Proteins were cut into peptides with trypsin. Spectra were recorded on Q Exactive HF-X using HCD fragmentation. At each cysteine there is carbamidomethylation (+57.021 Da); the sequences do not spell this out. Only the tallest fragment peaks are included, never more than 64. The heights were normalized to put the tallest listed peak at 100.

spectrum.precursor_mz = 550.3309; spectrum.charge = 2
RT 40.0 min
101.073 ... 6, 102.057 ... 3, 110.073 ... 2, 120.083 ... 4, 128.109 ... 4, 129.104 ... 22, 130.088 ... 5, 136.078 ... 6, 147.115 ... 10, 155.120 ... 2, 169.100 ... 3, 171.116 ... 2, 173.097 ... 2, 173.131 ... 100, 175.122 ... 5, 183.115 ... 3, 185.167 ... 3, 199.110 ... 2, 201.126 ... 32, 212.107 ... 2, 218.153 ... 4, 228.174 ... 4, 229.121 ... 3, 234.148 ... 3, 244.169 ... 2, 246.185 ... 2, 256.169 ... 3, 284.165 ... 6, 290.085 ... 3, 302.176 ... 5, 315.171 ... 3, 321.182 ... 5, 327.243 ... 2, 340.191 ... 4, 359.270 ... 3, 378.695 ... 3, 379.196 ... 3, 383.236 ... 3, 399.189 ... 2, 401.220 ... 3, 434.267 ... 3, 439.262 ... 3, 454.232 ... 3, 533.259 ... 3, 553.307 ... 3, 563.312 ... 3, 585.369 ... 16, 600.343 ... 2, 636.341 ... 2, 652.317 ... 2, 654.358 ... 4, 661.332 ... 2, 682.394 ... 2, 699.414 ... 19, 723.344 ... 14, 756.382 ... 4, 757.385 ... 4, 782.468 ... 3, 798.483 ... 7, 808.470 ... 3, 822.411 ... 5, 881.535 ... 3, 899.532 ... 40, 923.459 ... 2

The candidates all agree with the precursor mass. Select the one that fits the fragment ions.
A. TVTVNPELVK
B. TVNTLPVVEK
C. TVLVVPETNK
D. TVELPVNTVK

A, which is TVTVNPELVK. A count of matched b and y ions gives 9 for A, 4 for B, 3 for C and 4 for D.

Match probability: 99%
Explained peaks: 147.115: y1 +K; 246.185: y2 +V; 359.270: y3 +L; 585.369: y5 +PE; 699.414: y6 +N; 798.483: y7 +V; 899.532: y8 +T; 201.126: b2 +TV; 302.176: b3 +T; 129.104: y1-H2O; 130.088: y1-NH3; 183.115: b2-H2O; 284.165: b3-H2O; 383.236: b4-H2O; 173.131: a2; 212.107: internal-NP; 315.171: internal-TVN; 340.191: internal-PEL; 439.262: internal-PELV; 102.057: imm E
Further peaks fit a co-eluting peptide: VKVPTEATVCELSSK (3+), giving 228.174: b2; 234.148: y2; 321.182: y3; 327.243: b3; 434.267: y4; 563.312: y5; 723.344: y6; 822.411: y7; 923.459: y8